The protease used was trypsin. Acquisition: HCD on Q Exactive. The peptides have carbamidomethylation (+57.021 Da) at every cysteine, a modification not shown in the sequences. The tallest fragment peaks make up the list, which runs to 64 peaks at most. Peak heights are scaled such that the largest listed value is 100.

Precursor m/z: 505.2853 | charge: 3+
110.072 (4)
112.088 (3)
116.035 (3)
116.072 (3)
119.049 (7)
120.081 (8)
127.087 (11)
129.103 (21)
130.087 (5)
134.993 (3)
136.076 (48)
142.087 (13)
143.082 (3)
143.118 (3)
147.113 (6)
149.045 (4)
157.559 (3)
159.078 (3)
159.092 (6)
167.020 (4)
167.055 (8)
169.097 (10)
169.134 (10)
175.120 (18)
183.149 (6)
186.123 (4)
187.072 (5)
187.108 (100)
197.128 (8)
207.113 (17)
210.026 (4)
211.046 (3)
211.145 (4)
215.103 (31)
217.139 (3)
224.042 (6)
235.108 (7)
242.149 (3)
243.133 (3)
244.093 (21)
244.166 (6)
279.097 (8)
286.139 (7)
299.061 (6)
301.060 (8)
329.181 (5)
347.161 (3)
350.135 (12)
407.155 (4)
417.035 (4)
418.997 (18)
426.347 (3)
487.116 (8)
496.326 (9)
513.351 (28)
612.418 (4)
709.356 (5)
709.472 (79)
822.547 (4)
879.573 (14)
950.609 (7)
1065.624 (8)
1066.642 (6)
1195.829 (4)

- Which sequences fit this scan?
  DVAYDAGLPVPLKR
How sure: very strong

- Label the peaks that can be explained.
  a2 187.108, y6 709.472, imm. Y 136.076, b2 215.103, y4 513.351, DAG internal 244.093, y1 175.120, AY-CO internal 207.113, y8 879.573, AYD internal 350.135, PV-CO internal 169.134, y4-NH3 496.326, YD internal 279.097, PV internal 197.128, y10 1065.624, b3 286.139, AY internal 235.108, y9 950.609, LP-CO internal 183.149, DA internal 187.072, y7 822.547, LP internal 211.145, YDAG internal 407.155, y5 612.418, imm. R-NH3 112.088, AGL internal 242.149

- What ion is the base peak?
  The peak at m/z 187.108 belongs to a2, i.e. the first 2 residues (DV), charge 1+, minus CO.